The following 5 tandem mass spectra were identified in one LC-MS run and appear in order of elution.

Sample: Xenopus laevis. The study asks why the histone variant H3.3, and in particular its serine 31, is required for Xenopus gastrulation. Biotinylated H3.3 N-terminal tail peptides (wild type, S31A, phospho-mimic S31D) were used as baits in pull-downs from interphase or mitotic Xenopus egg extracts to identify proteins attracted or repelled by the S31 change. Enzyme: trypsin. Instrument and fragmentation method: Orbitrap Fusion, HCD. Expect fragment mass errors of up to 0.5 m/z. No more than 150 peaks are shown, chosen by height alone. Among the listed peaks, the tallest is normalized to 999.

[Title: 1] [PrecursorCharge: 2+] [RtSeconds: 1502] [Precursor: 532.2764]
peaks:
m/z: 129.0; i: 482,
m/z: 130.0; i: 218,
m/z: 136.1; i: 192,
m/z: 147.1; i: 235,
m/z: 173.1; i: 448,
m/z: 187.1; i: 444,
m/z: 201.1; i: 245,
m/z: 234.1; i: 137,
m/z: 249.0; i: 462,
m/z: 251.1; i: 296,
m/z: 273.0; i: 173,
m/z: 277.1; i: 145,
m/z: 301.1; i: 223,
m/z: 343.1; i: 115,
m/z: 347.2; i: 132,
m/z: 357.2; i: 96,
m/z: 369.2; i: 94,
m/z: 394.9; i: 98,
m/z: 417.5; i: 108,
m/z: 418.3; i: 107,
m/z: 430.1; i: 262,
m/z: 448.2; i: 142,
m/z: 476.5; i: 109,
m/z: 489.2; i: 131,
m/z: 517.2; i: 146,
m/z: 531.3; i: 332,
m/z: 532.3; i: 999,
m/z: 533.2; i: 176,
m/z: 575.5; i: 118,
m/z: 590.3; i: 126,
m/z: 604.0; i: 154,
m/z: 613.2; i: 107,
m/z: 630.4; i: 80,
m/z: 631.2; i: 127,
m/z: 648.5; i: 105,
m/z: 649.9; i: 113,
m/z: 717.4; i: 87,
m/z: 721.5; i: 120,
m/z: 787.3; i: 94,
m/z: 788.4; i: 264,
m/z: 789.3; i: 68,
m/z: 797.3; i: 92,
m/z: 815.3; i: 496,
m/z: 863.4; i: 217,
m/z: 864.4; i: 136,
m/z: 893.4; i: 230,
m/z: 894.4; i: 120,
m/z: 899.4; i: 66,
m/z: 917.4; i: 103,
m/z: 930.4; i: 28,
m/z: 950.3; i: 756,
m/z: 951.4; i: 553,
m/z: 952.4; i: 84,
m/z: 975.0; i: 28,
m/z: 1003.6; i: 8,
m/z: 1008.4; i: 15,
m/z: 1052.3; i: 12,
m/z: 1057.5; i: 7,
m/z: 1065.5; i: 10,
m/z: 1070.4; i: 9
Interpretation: IGGDMTAAVTK - near certain, 99%
Marked peaks:
129.0,y1-H2O
147.1,y1
343.1,b4
347.2,y3
489.2,y5
590.3,y6
717.4,b8
721.5,y7
893.4,y9
894.4,y9 iso1
899.4,b10-H2O
917.4,b10
950.3,y10
951.4,y10 iso1

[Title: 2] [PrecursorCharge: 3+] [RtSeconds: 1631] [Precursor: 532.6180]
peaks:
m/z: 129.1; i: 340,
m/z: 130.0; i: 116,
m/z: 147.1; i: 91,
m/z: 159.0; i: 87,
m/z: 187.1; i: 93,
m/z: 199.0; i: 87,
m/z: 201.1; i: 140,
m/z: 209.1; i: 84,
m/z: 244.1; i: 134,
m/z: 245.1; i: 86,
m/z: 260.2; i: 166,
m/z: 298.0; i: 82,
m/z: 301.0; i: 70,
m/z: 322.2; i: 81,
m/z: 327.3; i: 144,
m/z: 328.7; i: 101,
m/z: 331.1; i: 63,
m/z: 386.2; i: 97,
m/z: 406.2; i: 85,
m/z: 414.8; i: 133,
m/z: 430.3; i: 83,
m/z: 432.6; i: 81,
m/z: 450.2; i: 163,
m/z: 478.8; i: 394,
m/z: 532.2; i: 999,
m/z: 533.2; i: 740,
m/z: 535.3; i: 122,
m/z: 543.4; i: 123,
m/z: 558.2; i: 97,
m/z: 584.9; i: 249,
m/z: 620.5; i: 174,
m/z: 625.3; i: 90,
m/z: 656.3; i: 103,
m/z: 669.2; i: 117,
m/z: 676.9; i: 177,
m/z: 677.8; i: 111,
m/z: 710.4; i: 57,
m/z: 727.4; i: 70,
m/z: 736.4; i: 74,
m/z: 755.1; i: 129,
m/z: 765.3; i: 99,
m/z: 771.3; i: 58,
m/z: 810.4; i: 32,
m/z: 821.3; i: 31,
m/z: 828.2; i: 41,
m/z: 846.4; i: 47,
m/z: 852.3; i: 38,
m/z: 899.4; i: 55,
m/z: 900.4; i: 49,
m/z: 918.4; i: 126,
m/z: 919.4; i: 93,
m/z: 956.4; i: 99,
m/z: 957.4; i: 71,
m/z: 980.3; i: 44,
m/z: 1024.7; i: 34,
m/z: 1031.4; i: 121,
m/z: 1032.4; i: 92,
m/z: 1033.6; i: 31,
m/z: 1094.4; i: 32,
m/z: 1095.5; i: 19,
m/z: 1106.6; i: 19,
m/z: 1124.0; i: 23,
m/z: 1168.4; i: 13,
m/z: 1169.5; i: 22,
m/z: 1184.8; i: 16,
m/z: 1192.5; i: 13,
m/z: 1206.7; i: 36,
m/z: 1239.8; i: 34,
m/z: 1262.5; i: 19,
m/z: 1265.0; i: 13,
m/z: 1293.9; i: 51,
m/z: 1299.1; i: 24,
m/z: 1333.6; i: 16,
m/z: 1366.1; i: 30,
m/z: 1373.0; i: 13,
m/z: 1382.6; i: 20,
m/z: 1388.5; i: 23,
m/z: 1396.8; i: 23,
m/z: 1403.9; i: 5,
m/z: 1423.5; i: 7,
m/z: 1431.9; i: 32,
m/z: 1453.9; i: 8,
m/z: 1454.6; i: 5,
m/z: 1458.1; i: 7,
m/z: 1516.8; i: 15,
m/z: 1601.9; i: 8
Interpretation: SGVLAHLEEERDLK - near certain, 99%
Marked peaks:
129.1,y1-H2O
147.1,y1
244.1,b3
260.2,y2
584.9,y9 2+
620.5,y10 2+
669.2,b12 2+
676.9,y11 2+
755.1,y13 2+
771.3,y6-H2O
918.4,y7
919.4,y7 iso1
1031.4,y8
1032.4,y8 iso1
1168.4,y9
1239.8,y10

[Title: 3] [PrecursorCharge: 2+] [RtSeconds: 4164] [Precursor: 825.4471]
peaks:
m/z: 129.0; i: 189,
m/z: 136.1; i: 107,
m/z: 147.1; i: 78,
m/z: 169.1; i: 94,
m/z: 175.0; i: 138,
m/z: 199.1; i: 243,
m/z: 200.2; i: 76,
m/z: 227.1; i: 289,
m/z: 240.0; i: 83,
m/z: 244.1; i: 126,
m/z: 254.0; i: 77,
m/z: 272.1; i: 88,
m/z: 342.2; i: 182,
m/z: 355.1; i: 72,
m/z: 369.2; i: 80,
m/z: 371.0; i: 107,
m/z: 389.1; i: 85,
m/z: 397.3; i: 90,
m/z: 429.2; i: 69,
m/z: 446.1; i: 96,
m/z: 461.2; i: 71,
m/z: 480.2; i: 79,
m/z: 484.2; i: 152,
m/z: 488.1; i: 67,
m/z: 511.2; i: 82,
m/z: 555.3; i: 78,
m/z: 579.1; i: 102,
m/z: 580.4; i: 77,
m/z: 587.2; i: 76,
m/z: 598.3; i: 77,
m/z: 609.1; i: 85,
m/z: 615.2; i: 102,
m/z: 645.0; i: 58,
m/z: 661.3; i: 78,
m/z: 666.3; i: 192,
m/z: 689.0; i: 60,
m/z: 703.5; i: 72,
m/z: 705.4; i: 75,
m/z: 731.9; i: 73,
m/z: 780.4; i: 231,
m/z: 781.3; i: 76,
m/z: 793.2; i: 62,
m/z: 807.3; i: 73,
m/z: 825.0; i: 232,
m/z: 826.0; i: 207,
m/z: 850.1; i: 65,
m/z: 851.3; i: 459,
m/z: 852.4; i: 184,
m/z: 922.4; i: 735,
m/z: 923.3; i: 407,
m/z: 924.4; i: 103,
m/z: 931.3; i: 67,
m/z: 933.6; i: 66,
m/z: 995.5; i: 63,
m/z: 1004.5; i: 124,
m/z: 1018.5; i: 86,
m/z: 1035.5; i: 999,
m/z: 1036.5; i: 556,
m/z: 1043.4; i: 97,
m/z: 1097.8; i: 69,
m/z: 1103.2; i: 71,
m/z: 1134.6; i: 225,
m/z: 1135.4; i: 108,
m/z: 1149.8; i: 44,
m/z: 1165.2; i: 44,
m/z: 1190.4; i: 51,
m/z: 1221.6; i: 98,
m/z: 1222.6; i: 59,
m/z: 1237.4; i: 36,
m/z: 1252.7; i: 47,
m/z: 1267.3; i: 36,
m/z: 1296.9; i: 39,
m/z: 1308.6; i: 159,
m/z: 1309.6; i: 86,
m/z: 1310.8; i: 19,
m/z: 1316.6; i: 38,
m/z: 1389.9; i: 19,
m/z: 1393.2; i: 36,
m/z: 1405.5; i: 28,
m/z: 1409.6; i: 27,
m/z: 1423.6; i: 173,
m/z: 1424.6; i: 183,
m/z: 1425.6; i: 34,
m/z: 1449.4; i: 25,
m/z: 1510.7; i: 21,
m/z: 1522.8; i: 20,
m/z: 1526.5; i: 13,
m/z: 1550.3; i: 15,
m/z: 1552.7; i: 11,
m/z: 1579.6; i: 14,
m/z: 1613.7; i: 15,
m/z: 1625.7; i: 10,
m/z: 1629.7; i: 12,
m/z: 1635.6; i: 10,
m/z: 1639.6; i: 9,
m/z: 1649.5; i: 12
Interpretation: LLDSSVIAANGYTLGR - near certain, 99%
Marked peaks:
136.1,Imm-Y
175.0,y1
199.1,a2
227.1,b2
342.2,b3
446.1,y4
488.1,a5
609.1,y5
615.2,b6
666.3,y6
780.4,y7
851.3,y8
922.4,y9
923.3,y9 iso1
1018.5,y10-NH3
1035.5,y10
1036.5,y10 iso1
1134.6,y11
1135.4,y11 iso1
1221.6,y12
1222.6,y12 iso1
1308.6,y13
1309.6,y13 iso1
1423.6,y14
1424.6,y14 iso1

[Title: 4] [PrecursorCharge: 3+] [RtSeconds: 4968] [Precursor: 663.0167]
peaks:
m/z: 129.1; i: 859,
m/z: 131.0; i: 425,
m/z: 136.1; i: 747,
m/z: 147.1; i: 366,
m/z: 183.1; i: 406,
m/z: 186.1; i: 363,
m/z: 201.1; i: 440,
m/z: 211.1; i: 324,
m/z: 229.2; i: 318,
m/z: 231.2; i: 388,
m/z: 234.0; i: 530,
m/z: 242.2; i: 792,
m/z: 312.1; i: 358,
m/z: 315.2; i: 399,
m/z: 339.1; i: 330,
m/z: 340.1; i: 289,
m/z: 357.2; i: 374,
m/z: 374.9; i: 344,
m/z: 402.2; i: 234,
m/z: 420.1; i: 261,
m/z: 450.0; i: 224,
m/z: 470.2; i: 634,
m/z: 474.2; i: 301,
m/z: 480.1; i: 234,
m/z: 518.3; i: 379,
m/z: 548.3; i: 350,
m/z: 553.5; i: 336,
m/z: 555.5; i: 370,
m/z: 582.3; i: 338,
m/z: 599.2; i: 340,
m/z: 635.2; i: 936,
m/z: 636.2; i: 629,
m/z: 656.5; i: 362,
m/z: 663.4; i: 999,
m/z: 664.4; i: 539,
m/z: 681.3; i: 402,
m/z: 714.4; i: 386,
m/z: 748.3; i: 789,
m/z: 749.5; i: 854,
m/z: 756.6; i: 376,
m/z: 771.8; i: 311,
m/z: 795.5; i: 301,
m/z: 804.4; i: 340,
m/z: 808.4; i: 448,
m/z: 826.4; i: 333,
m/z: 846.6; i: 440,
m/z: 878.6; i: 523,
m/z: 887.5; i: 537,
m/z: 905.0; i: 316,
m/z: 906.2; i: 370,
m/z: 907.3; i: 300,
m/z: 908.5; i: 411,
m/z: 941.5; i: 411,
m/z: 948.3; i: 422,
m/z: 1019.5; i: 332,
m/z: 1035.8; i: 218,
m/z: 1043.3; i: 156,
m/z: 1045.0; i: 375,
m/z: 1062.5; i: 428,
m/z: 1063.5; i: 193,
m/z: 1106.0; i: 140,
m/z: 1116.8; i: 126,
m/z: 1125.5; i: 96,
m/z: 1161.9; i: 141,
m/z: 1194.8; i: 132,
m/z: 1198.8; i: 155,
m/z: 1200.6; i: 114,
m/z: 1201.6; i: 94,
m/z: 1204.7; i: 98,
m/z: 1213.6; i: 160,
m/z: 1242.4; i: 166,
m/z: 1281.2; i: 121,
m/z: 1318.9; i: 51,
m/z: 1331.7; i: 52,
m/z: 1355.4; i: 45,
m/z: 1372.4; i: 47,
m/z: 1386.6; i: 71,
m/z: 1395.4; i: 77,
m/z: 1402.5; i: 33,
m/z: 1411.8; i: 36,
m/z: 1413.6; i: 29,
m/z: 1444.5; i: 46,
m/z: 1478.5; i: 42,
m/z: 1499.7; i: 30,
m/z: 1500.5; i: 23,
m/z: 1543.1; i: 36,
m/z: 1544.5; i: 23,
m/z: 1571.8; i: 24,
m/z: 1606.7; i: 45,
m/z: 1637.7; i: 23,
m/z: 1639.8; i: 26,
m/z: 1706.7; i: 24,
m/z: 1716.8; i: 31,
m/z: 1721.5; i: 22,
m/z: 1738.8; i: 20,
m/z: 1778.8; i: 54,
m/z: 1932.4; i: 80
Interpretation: LQVELENVNSLLSQADSK - near certain, 99%
Marked peaks:
129.1,y1-H2O
147.1,y1
234.0,y2
242.2,b2
374.9,y7 2+
402.2,y4-H2O
420.1,y4
470.2,b4
548.3,y5
635.2,y6
748.3,y7
808.4,b7-H2O
826.4,b7
948.3,y9
1062.5,y10
1063.5,y10 iso1
1386.6,y13-H2O
1499.7,y14-H2O
1500.5,y14-H2O iso1

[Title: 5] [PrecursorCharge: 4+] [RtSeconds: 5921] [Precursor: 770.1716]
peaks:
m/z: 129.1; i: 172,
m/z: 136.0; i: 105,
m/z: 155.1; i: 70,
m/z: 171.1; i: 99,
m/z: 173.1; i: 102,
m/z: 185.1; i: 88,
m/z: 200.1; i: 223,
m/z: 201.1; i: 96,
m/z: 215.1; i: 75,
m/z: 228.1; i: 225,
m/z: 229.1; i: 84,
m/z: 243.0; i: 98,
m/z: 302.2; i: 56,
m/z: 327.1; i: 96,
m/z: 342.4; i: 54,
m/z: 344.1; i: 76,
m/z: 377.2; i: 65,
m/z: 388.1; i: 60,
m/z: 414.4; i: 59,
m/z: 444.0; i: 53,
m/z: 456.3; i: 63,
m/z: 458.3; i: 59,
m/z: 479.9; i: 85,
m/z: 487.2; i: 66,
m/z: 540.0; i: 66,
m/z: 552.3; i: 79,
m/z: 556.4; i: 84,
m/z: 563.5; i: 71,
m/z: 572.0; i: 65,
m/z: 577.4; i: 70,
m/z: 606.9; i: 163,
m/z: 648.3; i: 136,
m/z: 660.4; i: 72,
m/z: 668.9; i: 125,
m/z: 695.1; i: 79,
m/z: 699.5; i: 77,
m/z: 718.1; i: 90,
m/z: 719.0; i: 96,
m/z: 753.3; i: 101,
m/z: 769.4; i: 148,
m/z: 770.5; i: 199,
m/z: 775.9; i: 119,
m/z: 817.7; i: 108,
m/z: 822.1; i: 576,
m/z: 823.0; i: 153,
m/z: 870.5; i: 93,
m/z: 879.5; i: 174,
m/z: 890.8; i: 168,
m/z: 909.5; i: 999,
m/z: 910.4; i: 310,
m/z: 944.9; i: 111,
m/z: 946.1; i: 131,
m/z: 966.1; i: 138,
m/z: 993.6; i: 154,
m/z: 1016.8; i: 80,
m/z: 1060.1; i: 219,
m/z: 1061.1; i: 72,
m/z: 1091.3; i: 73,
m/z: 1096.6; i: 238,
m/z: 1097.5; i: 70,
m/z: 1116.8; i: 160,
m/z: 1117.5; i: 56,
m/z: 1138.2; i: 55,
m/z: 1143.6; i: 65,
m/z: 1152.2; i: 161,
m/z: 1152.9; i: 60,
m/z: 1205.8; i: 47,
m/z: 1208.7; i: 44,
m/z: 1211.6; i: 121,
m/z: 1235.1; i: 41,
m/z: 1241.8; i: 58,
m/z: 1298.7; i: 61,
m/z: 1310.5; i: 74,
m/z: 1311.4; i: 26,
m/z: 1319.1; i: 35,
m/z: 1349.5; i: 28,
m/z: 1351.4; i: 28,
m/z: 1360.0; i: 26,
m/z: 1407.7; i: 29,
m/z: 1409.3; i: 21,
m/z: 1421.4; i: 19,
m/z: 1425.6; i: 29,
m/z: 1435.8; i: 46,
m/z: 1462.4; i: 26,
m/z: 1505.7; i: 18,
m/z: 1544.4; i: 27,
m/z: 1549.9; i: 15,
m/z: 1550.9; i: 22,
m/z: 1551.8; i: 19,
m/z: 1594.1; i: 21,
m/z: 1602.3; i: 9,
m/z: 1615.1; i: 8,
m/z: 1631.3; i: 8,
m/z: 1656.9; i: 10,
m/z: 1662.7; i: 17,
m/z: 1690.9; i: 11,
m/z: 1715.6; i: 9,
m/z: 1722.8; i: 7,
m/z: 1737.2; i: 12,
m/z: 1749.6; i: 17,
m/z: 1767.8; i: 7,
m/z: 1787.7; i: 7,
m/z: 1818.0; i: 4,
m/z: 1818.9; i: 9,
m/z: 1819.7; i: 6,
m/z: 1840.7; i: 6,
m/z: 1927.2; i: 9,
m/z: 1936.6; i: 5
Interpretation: ISNDFVVALSTLPAVDHQVVAVAARDLEK - near certain, 99%
Marked peaks:
129.1,y1-H2O
173.1,a2
577.4,b5
606.9,y17 3+
648.3,a6
660.4,y5
775.9,y14 2+
822.1,b16 2+
890.8,b17 2+
909.5,y17 2+
966.1,y18 2+
1016.8,y19 2+
1060.1,y20 2+
1116.8,y21 2+
1152.2,y22 2+
1298.7,y12
1435.8,y13
1550.9,y14
1551.8,y14 iso1
1818.0,y17